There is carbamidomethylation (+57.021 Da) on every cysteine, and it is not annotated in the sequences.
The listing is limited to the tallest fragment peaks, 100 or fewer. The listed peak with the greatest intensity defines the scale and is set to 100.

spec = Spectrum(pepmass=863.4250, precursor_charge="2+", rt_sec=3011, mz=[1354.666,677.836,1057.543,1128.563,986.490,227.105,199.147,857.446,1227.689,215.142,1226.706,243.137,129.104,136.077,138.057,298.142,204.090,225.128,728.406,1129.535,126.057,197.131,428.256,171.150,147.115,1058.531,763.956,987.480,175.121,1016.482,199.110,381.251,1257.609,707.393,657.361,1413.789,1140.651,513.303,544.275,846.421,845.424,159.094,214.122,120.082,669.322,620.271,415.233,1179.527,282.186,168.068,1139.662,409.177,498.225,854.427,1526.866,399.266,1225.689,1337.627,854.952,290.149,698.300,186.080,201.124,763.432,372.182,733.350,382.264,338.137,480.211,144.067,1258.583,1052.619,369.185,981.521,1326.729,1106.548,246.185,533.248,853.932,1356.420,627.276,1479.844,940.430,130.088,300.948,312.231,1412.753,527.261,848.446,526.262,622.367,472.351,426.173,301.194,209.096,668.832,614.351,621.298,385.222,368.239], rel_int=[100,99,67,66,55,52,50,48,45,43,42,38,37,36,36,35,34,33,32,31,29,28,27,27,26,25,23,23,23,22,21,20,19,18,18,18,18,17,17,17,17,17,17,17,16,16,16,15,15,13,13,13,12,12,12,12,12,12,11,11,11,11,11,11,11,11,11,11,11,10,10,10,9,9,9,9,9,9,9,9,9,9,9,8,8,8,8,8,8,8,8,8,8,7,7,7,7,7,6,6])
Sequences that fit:
1. ELEPEAAEEALENGPK (confidence 0.99)
Chemical formula: C73H116N18O30
Theoretical neutral mass: 1724.8105 Da
Precursor mass error: +14.5 ppm
Share of listed intensity explained: 42%
Backbone bonds with an ion: 13 of 15
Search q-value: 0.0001
From protein: Golgi resident protein GCP60 (ACBD3, Q9H3P7)
Protein positions: 348-363
Organism: Homo sapiens
Precursor neutral mass: 1724.835 Da
Stretches of unproven order: E1-L2, G14-P15
Peaks accounted for: 129.104 y1-H2O, 130.088 y1-NH3, 147.115 y1, 215.142 a2, 225.128 b2-H2O, 243.137 b2, 298.142 internal-PEA, 301.194 y3, 372.182 b3, 415.233 y4, 498.225 internal-PEAAE, 526.262 y5-H2O, 527.261 y5-NH3, 544.275 y5, 657.361 y6, 668.832 y13-H2O²⁺, 669.322 y13-NH3²⁺, 677.836 y13²⁺, 728.406 y7, 733.350 y14-H2O²⁺, 854.427 precursor-H2O²⁺, 857.446 y8, 986.490 y9, 1057.543 y10, 1128.563 y11, 1257.609 y12, 1337.627 y13-NH3, 1354.666 y13

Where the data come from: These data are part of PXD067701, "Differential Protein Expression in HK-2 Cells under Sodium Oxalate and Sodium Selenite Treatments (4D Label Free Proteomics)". Sampled organism(s): Homo sapiens. enzyme=trypsin. Setup: Q Exactive, HCD.